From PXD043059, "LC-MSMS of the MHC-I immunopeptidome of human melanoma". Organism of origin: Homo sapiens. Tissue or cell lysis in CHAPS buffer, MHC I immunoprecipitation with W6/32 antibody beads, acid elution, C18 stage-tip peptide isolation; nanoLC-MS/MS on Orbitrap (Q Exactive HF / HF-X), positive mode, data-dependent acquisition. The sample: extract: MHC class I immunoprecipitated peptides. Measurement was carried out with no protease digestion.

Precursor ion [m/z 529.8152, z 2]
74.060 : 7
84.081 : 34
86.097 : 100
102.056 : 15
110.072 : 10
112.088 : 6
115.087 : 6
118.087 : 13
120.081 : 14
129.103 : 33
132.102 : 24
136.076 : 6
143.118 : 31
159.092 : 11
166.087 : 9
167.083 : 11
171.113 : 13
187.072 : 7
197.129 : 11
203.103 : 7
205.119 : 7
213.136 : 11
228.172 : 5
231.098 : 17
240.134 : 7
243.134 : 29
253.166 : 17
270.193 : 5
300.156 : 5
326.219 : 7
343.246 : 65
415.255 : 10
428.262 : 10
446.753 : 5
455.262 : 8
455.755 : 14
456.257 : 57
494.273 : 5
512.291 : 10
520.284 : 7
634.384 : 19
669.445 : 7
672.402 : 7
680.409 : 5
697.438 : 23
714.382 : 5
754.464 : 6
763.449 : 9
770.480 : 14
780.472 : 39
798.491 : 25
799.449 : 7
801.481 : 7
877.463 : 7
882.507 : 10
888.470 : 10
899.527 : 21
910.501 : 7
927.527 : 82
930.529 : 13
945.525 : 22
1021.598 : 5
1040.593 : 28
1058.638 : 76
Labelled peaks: imm(L/I) at 86.097; b8 at 927.527; int ERLG at 456.257; b7-H2O at 780.472; imm(K-NH3) at 84.081; y2-H2O at 243.134; b7 at 798.491; y1 at 132.102; b6 at 697.438; a8 at 899.527; imm(E) at 102.056; b8-NH3++ at 455.755; y8 at 930.529; b8-H2O++ at 455.262; a6 at 669.445; y7 at 801.481; b2-H2O at 240.134; b8-NH3 at 910.501; imm(T) at 74.060; imm(R-NH3) at 112.088; b6-NH3 at 680.409
Assignment: KERLGLTEI
Confidence in the match: secure, 99%
PTMs: none
Formula: C46H83N13O15
Calculated mass: 1057.6132 Da
Precursor mass error: +2.5 ppm
Matched intensity: 47%
Taxon: Homo sapiens
Measured neutral mass: 1057.616 Da